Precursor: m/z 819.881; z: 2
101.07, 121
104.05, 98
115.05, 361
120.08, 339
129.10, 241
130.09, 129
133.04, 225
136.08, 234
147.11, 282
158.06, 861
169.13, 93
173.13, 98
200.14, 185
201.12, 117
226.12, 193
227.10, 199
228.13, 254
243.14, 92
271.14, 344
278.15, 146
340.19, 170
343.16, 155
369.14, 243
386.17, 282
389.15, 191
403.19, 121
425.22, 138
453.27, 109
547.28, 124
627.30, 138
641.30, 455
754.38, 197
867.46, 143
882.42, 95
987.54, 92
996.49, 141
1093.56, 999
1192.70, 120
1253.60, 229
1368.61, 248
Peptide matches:
1. (carb)-NLDC(cam)PELISEFMK 99%
Modifications: carbamylation on the N-terminus and carbamidomethylation on C4; Elemental formula: C70H111N17O24S2; Explained intensity: 78%; Bonds covered: 11 of 12; From protein: Chromobox protein homolog 5 (CBX5, P45973); Protein positions: 56-68; Taxon: Homo sapiens; Stretches of unproven order: S9-E10
Annotated peaks:
104.05	Imm-M
120.08	Imm-F
129.10	y1-H2O
130.09	y1-NH3
133.04	Imm-C(cam)
147.11	y1
158.06	b1
173.13	int IS-CO
201.12	int IS
227.10	int PE
243.14	a2
271.14	b2
278.15	y2
340.19	int PEL
369.14	b3-NH3
386.17	b3
389.15	int LDC(cam)
425.22	y3
453.27	int PELI
547.28	y9^2
627.30	y10^2
641.30	y5
754.38	y6
867.46	y7
996.49	y8
1093.56	y9
1253.60	y10
1368.61	y11

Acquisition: organism=Homo sapiens. Sample conditions: material: cell line; strain: TOV112DR. The proteins underwent trypsin digestion. Method used for fragmentation: HCD.